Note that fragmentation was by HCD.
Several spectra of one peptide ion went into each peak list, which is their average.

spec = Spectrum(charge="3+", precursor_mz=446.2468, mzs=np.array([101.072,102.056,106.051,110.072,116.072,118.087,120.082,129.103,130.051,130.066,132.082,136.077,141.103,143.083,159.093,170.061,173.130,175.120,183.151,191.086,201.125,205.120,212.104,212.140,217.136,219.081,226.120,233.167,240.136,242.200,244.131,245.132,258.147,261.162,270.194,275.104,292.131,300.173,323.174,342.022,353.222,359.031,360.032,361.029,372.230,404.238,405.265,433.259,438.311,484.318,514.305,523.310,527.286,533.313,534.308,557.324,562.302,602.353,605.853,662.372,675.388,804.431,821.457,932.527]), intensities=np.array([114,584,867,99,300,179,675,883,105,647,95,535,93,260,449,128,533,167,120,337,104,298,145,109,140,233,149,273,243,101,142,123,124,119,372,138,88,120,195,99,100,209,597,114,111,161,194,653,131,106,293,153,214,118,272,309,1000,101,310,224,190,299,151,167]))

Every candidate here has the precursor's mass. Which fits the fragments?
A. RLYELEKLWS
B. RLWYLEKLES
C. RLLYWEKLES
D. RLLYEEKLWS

Answer: A, RLYELEKLWS.

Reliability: confident, 99%
Ion assignments:
b4	562.302
y1	106.051
b3	433.259
immonium E	102.056
immonium Y	136.077
immonium W	159.093
b2	270.194
b6	804.431
b8-H2O^2	514.305
a4	534.308
a3	405.265
b5	675.388
b7	932.527
b8^2	523.310
b3^2	217.136
y4	533.313
LEKL internal	484.318
a2	242.200
y2	292.131